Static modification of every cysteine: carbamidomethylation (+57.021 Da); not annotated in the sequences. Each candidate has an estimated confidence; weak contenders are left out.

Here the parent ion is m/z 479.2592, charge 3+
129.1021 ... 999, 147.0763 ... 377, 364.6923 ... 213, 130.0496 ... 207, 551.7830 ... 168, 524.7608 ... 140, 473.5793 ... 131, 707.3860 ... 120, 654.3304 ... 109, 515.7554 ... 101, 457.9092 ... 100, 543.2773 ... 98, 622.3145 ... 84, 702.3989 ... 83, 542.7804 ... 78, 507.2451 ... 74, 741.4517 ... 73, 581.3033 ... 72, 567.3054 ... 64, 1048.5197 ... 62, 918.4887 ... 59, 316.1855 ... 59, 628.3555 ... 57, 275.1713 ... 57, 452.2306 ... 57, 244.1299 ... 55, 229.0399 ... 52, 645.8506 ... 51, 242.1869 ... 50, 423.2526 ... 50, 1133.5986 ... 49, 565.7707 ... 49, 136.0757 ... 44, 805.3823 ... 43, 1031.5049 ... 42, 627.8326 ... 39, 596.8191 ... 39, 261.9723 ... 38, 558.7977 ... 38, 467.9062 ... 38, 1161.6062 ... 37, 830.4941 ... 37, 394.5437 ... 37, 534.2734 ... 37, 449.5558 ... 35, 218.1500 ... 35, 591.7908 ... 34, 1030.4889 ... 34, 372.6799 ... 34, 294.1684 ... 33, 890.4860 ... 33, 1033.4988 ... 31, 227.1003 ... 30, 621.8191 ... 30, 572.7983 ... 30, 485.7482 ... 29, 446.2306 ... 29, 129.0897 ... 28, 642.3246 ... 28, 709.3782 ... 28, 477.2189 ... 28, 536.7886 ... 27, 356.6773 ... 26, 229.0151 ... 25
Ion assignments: y1-NH3 = 130.05, y1 = 147.08, b2-NH3 = 227.10, b2 = 244.13, y2 = 275.17, parent-NH3 3+ = 473.58, b9-H2O 2+ = 515.76, b9 2+ = 524.76, b10-NH3 2+ = 572.80, b10 2+ = 581.30, y10 2+ = 596.82, y11 2+ = 654.33, b9-H2O = 1030.49, b9-NH3 = 1031.50, b9 = 1048.52, a10 = 1133.60, b10 = 1161.61
Leading candidate: KDHRPETPSIKQ, 90%
Elemental formula: C61H102N20O20
Calculated monoisotopic mass: 1434.7579 Da
Explained intensity: 31%
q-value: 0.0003
Source protein: PH and SEC7 domain-containing protein 3 (PSD3, Q9NYI0)
Neutral mass: 1434.756 Da
Stretches of unproven order: H3-S9

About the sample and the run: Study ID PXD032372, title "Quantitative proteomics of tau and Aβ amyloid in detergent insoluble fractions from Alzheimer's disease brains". Sample from Homo sapiens. The sample: material: frontal cortex; clinical group: Alzheimer's disease. Proteins were cut into peptides with Lys-N. MS2 spectra: HCD, acquired on Orbitrap Eclipse.